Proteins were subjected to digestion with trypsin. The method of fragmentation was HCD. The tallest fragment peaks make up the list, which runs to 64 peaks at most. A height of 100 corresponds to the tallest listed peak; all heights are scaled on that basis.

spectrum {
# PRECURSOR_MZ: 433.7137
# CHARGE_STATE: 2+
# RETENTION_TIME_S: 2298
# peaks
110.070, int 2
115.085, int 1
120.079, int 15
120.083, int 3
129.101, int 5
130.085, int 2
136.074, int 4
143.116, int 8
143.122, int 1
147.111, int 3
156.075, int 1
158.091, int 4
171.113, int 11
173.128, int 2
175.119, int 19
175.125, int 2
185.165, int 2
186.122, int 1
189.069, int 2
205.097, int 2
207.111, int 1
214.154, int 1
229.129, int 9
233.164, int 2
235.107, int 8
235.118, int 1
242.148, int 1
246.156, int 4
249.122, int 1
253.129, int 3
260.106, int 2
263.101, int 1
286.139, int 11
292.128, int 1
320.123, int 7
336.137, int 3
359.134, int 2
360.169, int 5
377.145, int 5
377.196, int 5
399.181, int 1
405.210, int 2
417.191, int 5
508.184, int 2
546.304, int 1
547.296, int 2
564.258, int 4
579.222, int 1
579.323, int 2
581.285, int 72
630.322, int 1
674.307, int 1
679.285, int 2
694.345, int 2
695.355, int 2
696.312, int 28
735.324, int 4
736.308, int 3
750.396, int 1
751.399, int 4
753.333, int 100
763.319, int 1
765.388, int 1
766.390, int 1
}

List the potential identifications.
IGDFGMAR [99%]

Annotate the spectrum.
y1 175.119, y2 246.156, y3 377.196, y5 581.285, y6 696.312, y7 753.333, b2 171.113, b3 286.139, y1-NH3 158.091, y2-NH3 229.129, y3-NH3 360.169, y4-NH3 417.191, y5-NH3 564.258, y6-NH3 679.285, y7-H2O 735.324, y7-NH3 736.308, a2 143.116, int GM 189.069, int FG 205.097, int DF-CO 235.107, int GMA 260.106, int DF 263.101, int GDF 320.123, int FGM 336.137, int GDFG 377.145, Imm-F 120.079

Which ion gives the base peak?
At m/z 753.333: y7, corresponding to the last 7 residues (GDFGMAR), charge 1+.

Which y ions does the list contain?
y1, y2, y3, y5, y6 and y7.

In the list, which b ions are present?
b2 and b3.

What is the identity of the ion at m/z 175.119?
m/z 175.119 = y1; the last residue (R), charge 1+.